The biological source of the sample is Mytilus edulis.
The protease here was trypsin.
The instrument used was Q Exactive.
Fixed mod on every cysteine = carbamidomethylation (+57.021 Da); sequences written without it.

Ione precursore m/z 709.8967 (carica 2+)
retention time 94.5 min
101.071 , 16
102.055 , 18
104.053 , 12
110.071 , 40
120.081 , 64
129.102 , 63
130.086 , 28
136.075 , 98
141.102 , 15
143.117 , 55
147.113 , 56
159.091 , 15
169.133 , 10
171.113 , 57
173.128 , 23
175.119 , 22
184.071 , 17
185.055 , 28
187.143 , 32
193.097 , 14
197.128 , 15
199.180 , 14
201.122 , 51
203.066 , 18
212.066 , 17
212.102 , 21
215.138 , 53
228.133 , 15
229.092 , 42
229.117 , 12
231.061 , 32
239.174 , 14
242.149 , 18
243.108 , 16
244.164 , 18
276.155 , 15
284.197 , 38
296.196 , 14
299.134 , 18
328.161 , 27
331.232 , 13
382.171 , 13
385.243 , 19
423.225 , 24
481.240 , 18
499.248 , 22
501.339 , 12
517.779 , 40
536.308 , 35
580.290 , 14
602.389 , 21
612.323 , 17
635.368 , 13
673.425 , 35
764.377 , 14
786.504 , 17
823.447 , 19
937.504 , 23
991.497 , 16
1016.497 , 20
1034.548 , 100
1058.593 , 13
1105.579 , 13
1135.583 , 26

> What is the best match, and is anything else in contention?
1) GLLTPNSTVIFEK (99%)

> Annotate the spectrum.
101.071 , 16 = unassigned
102.055 , 18 = E immonium
104.053 , 12 = unassigned
110.071 , 40 = unassigned
120.081 , 64 = F immonium
129.102 , 63 = y1-H2O
130.086 , 28 = y1-NH3
136.075 , 98 = unassigned
141.102 , 15 = unassigned
143.117 , 55 = a2
147.113 , 56 = y1
159.091 , 15 = unassigned
169.133 , 10 = unassigned
171.113 , 57 = b2
173.128 , 23 = unassigned
175.119 , 22 = unassigned
184.071 , 17 = unassigned
185.055 , 28 = unassigned
187.143 , 32 = unassigned
193.097 , 14 = unassigned
197.128 , 15 = unassigned
199.180 , 14 = unassigned
201.122 , 51 = unassigned
203.066 , 18 = unassigned
212.066 , 17 = unassigned
212.102 , 21 = unassigned
215.138 , 53 = unassigned
228.133 , 15 = unassigned
229.092 , 42 = unassigned
229.117 , 12 = unassigned
231.061 , 32 = unassigned
239.174 , 14 = unassigned
242.149 , 18 = unassigned
243.108 , 16 = unassigned
244.164 , 18 = unassigned
276.155 , 15 = y2
284.197 , 38 = b3
296.196 , 14 = unassigned
299.134 , 18 = internal-PNS
328.161 , 27 = unassigned
331.232 , 13 = unassigned
382.171 , 13 = unassigned
385.243 , 19 = b4
423.225 , 24 = y3
481.240 , 18 = unassigned
499.248 , 22 = internal-PNSTV
501.339 , 12 = unassigned
517.779 , 40 = y9^2
536.308 , 35 = y4
580.290 , 14 = unassigned
602.389 , 21 = unassigned
612.323 , 17 = unassigned
635.368 , 13 = y5
673.425 , 35 = unassigned
764.377 , 14 = unassigned
786.504 , 17 = unassigned
823.447 , 19 = y7
937.504 , 23 = y8
991.497 , 16 = unassigned
1016.497 , 20 = unassigned
1034.548 , 100 = y9
1058.593 , 13 = unassigned
1105.579 , 13 = unassigned
1135.583 , 26 = unassigned

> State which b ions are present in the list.
b2, b3 and b4.